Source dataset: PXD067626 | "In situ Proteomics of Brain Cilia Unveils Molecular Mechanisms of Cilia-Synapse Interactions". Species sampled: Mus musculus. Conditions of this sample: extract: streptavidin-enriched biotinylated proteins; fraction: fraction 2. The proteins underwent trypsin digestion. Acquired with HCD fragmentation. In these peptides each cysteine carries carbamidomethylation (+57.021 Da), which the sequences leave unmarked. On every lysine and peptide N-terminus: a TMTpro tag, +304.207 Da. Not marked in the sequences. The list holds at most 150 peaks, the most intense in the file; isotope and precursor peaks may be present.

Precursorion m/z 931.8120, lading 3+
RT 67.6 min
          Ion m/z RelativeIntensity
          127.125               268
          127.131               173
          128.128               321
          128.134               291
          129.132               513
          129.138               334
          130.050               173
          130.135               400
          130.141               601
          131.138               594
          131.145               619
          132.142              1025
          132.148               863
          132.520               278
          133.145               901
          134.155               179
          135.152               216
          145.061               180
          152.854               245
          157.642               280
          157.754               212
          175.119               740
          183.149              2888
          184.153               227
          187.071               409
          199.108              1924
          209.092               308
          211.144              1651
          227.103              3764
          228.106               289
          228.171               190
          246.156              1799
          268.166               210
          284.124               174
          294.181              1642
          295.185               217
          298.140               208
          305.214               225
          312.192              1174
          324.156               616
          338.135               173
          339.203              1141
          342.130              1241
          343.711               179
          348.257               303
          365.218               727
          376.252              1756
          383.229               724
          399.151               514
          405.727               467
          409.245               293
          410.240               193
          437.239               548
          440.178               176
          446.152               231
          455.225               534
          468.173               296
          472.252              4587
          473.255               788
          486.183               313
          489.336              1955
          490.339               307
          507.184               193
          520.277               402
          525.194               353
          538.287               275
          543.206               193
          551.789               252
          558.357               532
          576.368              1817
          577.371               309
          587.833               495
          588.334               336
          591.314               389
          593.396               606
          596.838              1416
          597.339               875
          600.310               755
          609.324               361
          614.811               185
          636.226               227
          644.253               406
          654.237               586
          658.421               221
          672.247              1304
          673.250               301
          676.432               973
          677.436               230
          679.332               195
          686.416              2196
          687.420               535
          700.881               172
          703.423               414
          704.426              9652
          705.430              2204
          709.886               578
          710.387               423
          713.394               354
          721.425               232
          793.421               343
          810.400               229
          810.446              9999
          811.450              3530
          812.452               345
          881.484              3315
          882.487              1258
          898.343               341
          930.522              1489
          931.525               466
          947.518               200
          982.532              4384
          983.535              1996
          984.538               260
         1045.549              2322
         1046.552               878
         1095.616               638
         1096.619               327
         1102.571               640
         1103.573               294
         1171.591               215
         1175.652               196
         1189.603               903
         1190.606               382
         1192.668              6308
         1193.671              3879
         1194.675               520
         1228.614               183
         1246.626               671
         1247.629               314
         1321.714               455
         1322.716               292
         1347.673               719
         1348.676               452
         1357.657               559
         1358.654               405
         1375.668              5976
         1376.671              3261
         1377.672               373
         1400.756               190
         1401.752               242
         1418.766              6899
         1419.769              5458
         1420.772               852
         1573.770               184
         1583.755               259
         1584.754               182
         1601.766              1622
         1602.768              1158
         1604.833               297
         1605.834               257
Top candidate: ALSQPEDGSGEPEPLTAPLQPEAR
Assignment confidence: 99%
Lower-ranked matches: none close
Modifications: only the fixed ones
Elemental formula: C114[13C]7H194N30[15N]2O43
Calculated mass: 2792.4153 Da
Precursor error: -0.4 ppm
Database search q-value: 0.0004
Species: Mus musculus
Fragment ions:
m/z 127.125: tag reporter
m/z 127.131: tag reporter
m/z 128.128: tag reporter
m/z 128.134: tag reporter
m/z 129.132: tag reporter
m/z 129.138: tag reporter
m/z 130.135: tag reporter
m/z 130.141: tag reporter
m/z 131.138: tag reporter
m/z 131.145: tag reporter
m/z 132.142: tag reporter
m/z 132.148: tag reporter
m/z 133.145: tag reporter
m/z 134.155: tag reporter
m/z 135.152: tag reporter
m/z 145.061: GS internal
m/z 175.119: y1
m/z 183.149: PL-28 internal
m/z 184.153: PL-28 internal M+1
m/z 187.071: GE internal
m/z 199.108: PE-28 internal
m/z 209.092: PE-18 internal
m/z 211.144: PL internal
m/z 227.103: PE internal
m/z 228.106: PE internal M+1
m/z 246.156: y2
m/z 284.124: GEP internal
m/z 294.181: PLT-18 internal
m/z 295.185: PLT-18 internal M+1
m/z 298.140: PEA internal
m/z 305.214: cleaved tag
m/z 312.192: PLT internal
m/z 324.156: PEP internal
m/z 339.203: PLQ internal
m/z 342.130: PED internal
m/z 348.257: a1
m/z 376.252: b1
m/z 383.229: PLTA internal
m/z 399.151: PEDG internal
m/z 405.727: y7^2+
m/z 410.240: APLQ internal
m/z 437.239: PEPL internal
m/z 455.225: y4-17
m/z 472.252: y4
m/z 473.255: y4 M+1
m/z 486.183: PEDGS internal
m/z 489.336: b2
m/z 490.339: b2 M+1
m/z 538.287: PEPLT internal
m/z 543.206: PEDGSG internal
m/z 558.357: b3-18
m/z 576.368: b3
m/z 577.371: b3 M+1
m/z 587.833: y11-18^2+
m/z 588.334: y11-18^2+ M+1
m/z 596.838: y11^2+
m/z 597.339: y11^2+ M+1
m/z 600.310: y5
m/z 609.324: PEPLTA internal
m/z 676.432: a4
m/z 677.436: a4 M+1
m/z 686.416: b4-18
m/z 687.420: b4-18 M+1
m/z 700.881: y13-18^2+
m/z 704.426: b4
m/z 705.430: b4 M+1
m/z 709.886: y13^2+
m/z 710.387: y13^2+ M+1
m/z 713.394: y6
m/z 793.421: y7-17
m/z 810.446: y7
m/z 811.450: y7 M+1
m/z 812.452: y7 M+2
m/z 881.484: y8
m/z 882.487: y8 M+1
m/z 982.532: y9
m/z 983.535: y9 M+1
m/z 984.538: y9 M+2
m/z 1045.549: b7
m/z 1046.552: b7 M+1
m/z 1095.616: y10
m/z 1096.619: y10 M+1
m/z 1102.571: b8
m/z 1103.573: b8 M+1
m/z 1171.591: b9-18
m/z 1175.652: y11-17
m/z 1189.603: b9
m/z 1190.606: b9 M+1
m/z 1192.668: y11
m/z 1193.671: y11 M+1
m/z 1194.675: y11 M+2
m/z 1228.614: b10-18
m/z 1246.626: b10
m/z 1247.629: b10 M+1
m/z 1321.714: y12
m/z 1322.716: y12 M+1
m/z 1347.673: a11
m/z 1348.676: a11 M+1
m/z 1357.657: b11-18
m/z 1358.654: b11-18 M+1
m/z 1375.668: b11
m/z 1376.671: b11 M+1
m/z 1377.672: b11 M+2
m/z 1400.756: y13-18
m/z 1401.752: y13-18 M+1
m/z 1418.766: y13
m/z 1419.769: y13 M+1
m/z 1420.772: y13 M+2
m/z 1573.770: a13
m/z 1583.755: b13-18
m/z 1584.754: b13-18 M+1
m/z 1601.766: b13
m/z 1602.768: b13 M+1
m/z 1604.833: y15
m/z 1605.834: y15 M+1